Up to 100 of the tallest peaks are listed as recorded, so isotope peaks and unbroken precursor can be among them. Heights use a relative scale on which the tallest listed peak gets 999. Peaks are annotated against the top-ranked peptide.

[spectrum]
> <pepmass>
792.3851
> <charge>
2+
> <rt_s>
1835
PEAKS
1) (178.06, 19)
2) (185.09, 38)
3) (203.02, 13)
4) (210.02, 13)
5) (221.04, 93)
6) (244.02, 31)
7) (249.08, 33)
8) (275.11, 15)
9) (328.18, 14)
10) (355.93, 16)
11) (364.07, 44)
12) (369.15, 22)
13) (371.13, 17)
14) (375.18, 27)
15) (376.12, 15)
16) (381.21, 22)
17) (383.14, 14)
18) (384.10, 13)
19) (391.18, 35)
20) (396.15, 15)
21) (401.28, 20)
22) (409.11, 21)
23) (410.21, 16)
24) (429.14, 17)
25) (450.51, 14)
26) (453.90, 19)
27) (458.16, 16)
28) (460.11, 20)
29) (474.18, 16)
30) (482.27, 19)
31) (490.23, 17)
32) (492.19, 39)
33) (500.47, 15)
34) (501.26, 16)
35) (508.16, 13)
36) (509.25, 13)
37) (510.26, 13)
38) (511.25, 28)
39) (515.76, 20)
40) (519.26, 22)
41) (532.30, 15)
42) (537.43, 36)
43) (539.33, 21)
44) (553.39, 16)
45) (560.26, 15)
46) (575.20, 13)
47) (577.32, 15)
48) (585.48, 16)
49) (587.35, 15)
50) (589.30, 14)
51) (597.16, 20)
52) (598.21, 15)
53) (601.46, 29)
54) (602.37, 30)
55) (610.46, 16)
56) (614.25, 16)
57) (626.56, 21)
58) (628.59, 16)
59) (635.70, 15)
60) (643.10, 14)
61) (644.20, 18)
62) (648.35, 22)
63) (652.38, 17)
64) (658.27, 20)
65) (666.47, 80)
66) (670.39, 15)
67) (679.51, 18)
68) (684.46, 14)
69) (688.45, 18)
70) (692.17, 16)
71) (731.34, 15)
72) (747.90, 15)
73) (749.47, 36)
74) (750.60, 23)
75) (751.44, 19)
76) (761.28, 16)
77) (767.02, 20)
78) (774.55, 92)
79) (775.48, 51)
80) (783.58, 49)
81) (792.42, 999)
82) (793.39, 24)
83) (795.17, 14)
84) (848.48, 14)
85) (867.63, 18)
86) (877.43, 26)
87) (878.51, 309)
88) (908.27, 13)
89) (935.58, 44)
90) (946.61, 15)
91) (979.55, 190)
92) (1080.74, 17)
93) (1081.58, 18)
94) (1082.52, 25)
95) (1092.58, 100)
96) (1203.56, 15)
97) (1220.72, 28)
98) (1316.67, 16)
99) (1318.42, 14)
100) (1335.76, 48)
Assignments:
185.09	y1
221.04	a2
249.08	b2
364.07	b3
391.18	y6^2
450.51	y3
474.18	b4-H2O
492.19	b4
537.43	y4
577.32	a5
587.35	b5-H2O
666.47	y5
688.45	b6-H2O
783.58	p-H2O^2
878.51	y7
979.55	y8
1092.58	y9
1220.72	y10
1335.76	y11
Sequences that fit:
  TFDQLTPDESK(+8.01)ER(+10.01) 99%
Theoretical neutral mass: 1582.7594 Da | Measured neutral mass: 1582.756 Da | Residues the ladder does not order: T1-F2, K11-E12

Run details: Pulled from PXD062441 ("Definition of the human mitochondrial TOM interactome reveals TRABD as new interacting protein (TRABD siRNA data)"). The sample is from Homo sapiens. Proteins were cut into peptides with trypsin. Which instrument and fragmentation? Orbitrap Ascend and HCD. Fragments were measured at unit resolution, so match them within 0.5 m/z.